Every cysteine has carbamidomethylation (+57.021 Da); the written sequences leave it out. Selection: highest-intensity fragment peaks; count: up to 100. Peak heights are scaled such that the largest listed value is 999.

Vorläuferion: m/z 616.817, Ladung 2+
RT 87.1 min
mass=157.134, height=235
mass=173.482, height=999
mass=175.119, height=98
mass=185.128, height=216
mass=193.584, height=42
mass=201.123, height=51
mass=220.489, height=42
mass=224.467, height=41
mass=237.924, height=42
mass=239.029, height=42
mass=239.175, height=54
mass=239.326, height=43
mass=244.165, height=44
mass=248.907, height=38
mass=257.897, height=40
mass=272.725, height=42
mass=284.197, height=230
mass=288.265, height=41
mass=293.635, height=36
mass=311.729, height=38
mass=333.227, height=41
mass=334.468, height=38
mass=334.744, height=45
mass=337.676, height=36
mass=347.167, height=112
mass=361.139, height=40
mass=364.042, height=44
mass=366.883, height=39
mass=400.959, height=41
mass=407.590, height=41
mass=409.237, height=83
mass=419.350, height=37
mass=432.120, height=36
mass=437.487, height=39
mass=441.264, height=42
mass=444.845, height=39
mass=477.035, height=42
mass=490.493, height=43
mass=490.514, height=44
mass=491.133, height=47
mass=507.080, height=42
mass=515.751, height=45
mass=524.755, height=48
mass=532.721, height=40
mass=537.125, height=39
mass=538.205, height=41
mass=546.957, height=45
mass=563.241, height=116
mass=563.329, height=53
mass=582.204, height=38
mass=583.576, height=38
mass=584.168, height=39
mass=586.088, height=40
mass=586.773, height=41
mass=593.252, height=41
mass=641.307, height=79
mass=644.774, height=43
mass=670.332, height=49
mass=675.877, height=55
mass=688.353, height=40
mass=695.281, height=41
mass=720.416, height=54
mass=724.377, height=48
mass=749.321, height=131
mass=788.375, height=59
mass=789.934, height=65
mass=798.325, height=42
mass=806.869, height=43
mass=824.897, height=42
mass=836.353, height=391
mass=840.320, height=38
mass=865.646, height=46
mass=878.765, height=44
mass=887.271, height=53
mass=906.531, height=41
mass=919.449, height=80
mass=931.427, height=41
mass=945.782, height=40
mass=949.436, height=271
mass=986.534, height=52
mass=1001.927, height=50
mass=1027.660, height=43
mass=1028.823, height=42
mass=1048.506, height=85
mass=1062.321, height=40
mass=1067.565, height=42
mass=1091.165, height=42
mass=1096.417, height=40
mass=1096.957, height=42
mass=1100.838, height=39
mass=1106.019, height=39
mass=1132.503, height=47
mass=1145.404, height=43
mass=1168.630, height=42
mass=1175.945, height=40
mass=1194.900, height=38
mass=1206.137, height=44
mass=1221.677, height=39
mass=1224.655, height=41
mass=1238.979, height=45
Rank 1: ALVLSWTDGDR [confident, 99%]
Modified residues: none
Chemical formula: C54H85N15O18
Calculated monoisotopic mass: 1231.6197 Da
Matched intensity: 30%
Cleavages seen: 7 of 10
Source protein: CBM20 domain-containing protein (CHLRE_09g415600v5, A0A2K3DFZ3)
Organism: Chlamydomonas reinhardtii
Explained peaks: a2 = 157.134, y1 = 175.119, b2 = 185.128, b3 = 284.197, y3 = 347.167, y9-H2O²⁺ = 515.751, y9²⁺ = 524.755, y5 = 563.241, y6 = 749.321, y7 = 836.353, y8-H2O = 931.427, y8 = 949.436, y9 = 1048.506

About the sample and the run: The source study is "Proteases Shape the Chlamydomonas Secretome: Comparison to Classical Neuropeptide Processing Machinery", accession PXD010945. Sample from Chlamydomonas reinhardtii. Sample conditions: material: soluble secretome of mating gametes; extract: SDS-PAGE gel slice, tryptic digest. Proteolysis: trypsin. Recorded with HCD fragmentation (instrument: Orbitrap Fusion).